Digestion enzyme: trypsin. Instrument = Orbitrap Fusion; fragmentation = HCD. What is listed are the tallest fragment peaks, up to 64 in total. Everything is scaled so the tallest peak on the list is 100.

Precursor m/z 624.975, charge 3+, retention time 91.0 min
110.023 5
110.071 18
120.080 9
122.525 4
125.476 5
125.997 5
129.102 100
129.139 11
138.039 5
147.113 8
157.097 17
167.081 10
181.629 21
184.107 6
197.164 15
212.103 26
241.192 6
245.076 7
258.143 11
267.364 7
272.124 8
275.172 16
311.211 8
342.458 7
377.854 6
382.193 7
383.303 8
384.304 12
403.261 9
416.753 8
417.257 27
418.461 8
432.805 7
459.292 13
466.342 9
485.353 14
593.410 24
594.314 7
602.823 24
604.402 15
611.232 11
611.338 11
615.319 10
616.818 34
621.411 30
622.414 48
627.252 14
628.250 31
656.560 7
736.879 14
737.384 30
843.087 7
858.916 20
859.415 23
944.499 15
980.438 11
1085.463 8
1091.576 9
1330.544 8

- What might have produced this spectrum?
  GVDEPFHFLDQEAIQK, probability 99%

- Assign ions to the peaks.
  m/z 110.071: H immonium
m/z 120.080: F immonium
m/z 129.102: a2
m/z 147.113: y1
m/z 157.097: b2
m/z 258.143: y2-NH3
m/z 272.124: b3
m/z 275.172: y2
m/z 459.292: y4
m/z 736.879: y12^2
m/z 858.916: y14^2
m/z 859.415: y14^2 isotope
m/z 944.499: y8
m/z 1091.576: y9

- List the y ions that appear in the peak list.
  y1, y2, y4, y8, y9, y12 and y14.

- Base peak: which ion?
  Assignment for m/z 129.102: a2, i.e. the first 2 residues (GV), charge 1+, minus CO.

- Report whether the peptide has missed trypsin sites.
  There are none.

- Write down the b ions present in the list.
  b2 and b3.